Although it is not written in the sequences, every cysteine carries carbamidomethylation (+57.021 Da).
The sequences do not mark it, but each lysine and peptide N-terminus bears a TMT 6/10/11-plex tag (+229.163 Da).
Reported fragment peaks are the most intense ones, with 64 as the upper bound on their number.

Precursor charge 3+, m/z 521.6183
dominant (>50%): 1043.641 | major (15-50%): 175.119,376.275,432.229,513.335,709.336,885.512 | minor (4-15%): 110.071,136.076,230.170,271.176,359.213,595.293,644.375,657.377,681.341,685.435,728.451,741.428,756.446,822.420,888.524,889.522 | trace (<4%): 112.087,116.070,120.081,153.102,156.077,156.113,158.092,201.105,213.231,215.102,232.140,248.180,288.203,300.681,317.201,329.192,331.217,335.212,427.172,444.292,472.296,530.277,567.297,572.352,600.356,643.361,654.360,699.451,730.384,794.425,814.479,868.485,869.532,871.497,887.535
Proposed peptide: SN(deam)YNLPMHK [99%]
Modifications: deamidation on N2; Chemical formula: C64[13C]8H113N15[15N]2O19S; Theoretical neutral mass: 1561.8328 Da; Explained intensity: 39%; Bond coverage: 8 of 8; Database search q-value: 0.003; Protein's organism: Homo sapiens; Residues whose order the peaks leave open: none
Fragment ions:
110.07,imm H
136.08,imm Y
230.17,intact tag
317.20,b1
376.28,y1
432.23,b2
513.34,y2
567.30,a3
595.29,b3
644.38,y3
681.34,a4
709.34,b4
741.43,y4
794.43,a5
822.42,b5

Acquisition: Sampled organism(s): Homo sapiens. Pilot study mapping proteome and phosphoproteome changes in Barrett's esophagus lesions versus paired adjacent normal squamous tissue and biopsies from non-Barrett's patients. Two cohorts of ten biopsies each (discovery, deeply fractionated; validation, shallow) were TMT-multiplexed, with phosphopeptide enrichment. Recorded for this sample: material: esophageal biopsy; multiplexed: Barrett's esophagus, paired adjacent normal and non-Barrett's control biopsies. Peptides were generated by digestion with trypsin. Measurements were performed with Q Exactive HF-X as the instrument. Peaks come from MaxQuant's processed lists, in which most multiply charged fragments are given as 1+.